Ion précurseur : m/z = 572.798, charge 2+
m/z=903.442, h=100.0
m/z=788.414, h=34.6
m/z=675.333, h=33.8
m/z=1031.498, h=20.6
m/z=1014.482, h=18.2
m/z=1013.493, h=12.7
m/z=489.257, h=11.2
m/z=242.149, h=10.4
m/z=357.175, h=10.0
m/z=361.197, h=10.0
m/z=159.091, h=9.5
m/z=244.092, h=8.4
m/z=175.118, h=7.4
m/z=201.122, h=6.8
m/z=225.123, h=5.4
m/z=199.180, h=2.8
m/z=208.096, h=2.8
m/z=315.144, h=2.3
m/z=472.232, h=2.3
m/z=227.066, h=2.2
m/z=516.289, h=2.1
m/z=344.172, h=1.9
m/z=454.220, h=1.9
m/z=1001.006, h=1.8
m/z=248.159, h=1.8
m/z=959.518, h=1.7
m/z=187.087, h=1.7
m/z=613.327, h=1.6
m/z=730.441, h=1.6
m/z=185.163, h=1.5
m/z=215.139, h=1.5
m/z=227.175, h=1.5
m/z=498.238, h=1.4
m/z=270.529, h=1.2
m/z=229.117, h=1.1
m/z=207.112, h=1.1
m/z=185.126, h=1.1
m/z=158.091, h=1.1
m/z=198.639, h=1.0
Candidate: IQDLWQWR, probability 99%
Intensity explained: 90%; Backbone bonds with an ion: 7 of 7; Order not shown by the fragments: none
Annotation:
y1: 175.118
y2: 361.197
y3: 489.257
y4: 675.333
y5: 788.414
y6: 903.442
y7: 1031.498
b2: 242.149
b3: 357.175
y1-NH3: 158.091
y2-NH3: 344.172
y3-NH3: 472.232
y7-H2O: 1013.493
y7-NH3: 1014.482
b2-NH3: 225.123
int. DL-CO: 201.122
int. DL: 229.117
int. QD: 244.092
int. WQ: 315.144
imm W: 159.091

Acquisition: Species: Homo sapiens. Sample conditions: strain: LS174T; material: colon epithelial cell line. Digestion was done with trypsin. The mass spectrometer used for acquisition was Q Exactive. Multiply charged fragments may be listed at their singly charged m/z, since the data were charge-deconvoluted.